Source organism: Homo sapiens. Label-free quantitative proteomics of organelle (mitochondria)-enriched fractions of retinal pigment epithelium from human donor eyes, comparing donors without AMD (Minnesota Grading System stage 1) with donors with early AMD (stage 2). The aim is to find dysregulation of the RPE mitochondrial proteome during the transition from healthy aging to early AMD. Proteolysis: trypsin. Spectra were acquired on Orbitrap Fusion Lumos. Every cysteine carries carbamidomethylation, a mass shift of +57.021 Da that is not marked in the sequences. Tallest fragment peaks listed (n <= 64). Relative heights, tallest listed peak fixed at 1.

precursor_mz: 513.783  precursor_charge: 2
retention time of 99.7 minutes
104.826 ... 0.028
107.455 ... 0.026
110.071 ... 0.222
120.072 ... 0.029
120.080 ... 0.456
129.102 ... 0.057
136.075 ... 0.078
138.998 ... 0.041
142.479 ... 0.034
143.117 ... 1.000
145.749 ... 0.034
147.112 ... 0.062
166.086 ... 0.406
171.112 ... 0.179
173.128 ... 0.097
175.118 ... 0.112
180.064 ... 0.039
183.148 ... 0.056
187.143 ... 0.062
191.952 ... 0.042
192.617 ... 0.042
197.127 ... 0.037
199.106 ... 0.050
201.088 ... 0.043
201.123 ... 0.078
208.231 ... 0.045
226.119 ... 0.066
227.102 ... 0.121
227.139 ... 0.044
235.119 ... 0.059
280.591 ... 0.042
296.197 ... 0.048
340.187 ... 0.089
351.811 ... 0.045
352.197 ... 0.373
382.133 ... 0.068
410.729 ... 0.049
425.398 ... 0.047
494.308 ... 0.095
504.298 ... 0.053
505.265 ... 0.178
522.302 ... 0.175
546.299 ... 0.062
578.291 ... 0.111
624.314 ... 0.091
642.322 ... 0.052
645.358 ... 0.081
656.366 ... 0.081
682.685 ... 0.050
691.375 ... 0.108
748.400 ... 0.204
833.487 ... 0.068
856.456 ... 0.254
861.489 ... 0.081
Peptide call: GITLHPELF (0.98)
Chemical formula: C49H75N11O13
Theoretical neutral mass: 1025.5546 Da
Matched intensity: 68%
Bond coverage: 5 of 8
Protein match: Long-chain-fatty-acid--CoA ligase 1 (ACSL1, P33121)
Protein's organism: Homo sapiens
Observed mass: 1025.551 Da
Order not fixed by the main ion series: G1-I2, T3-L4, P6-E7
Fragment annotation: 110.071 -> immonium H; 120.080 -> immonium F; 143.117 -> a2; 166.086 -> y1; 171.112 -> b2; 199.106 -> int PE-28; 227.102 -> int PE; 235.119 -> int HP; 340.187 -> int PEL; 352.197 -> int TLH; 494.308 -> a5; 504.298 -> b5-18; 505.265 -> y4; 522.302 -> b5; 624.314 -> y5-18; 642.322 -> y5; 748.400 -> b7; 833.487 -> a8; 856.456 -> y7; 861.489 -> b8